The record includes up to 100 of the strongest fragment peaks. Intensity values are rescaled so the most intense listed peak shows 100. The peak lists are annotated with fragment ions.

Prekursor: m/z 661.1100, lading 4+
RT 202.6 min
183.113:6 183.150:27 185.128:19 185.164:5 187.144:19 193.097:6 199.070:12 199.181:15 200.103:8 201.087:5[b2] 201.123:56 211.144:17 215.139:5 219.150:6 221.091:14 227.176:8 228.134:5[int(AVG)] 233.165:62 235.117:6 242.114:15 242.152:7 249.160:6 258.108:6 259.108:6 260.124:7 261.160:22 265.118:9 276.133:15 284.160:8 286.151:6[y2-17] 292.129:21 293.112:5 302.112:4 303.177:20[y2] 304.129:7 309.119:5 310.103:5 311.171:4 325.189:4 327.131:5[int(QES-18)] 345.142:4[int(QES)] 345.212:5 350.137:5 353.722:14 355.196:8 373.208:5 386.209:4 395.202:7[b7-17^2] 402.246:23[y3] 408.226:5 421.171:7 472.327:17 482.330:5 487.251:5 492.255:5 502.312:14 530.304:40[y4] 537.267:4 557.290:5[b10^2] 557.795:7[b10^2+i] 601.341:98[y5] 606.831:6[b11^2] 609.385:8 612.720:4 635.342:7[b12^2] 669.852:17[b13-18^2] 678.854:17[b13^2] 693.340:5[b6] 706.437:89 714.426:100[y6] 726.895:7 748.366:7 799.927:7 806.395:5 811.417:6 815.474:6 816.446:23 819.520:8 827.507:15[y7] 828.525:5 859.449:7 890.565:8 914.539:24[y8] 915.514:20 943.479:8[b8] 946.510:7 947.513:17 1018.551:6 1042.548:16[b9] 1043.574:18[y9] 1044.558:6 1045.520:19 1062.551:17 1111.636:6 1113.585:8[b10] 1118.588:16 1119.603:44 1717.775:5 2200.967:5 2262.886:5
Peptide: AEVQHQLHVAVGSLQESILAQVQR isolated at M+1
Chance of being right: 75%
Not ruled out: AEVQHQLHVAVGSLQ[Deamidated]ESILAQVQR [10%]
From protein: Enhancer of mRNA-decapping protein 4 (EDC4, Q6P2E9)
Taxon: Homo sapiens
Observed mass: 2640.411 Da (M+1 peak)

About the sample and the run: Sample origin: Homo sapiens. Cleavage enzyme: trypsin. The data were collected using HCD fragmentation.